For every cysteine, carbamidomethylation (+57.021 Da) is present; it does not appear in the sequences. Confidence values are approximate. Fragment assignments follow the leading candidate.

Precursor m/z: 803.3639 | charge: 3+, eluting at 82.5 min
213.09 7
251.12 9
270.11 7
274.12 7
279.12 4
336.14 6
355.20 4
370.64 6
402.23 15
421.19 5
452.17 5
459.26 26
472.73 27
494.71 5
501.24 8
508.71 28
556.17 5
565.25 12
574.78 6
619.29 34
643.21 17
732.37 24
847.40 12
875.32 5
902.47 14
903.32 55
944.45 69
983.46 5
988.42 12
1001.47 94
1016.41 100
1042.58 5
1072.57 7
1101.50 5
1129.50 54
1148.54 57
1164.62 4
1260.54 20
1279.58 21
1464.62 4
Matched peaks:
- 402.23: y4+
- 459.26: y5+
- 619.29: y6+
- 732.37: y7+
- 847.40: y8+
- 944.45: y9+
- 472.73: y9++
- 1001.47: y10+
- 501.24: y10++
- 1148.54: y11+
- 574.78: y11++
- 1279.58: y12+
- 643.21: b6+
- 370.64: b7++
- 903.32: b8+
- 452.17: b8++
- 1016.41: b9+
- 508.71: b9++
- 1129.50: b10+
- 565.25: b10++
- 1260.54: b11+
- 1464.62: b13+
- 983.46: y10-H2O+
- 988.42: a9+
- 1101.50: a10+
- 213.09: int. PD
- 251.12: int. MF-CO
- 270.11: int. GPD
- 279.12: int. MF
- 336.14: int. MFG
Candidates, best first:
* DMHGDSPYLIMFGPDICGPGTK (0.99)
Error: +2.2 ppm
Share of listed intensity explained: 92%
Bonds covered: 13 of 21
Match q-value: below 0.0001
Residues the ladder does not order: D1-S6, P19-K22

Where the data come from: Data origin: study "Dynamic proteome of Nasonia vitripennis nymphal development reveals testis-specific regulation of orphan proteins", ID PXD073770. organism=Nasonia vitripennis. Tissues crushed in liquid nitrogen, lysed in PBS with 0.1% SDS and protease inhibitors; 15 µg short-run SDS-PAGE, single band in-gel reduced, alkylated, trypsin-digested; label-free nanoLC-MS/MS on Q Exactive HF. Proteins were subjected to digestion with trypsin. Recorded on Q Exactive HF.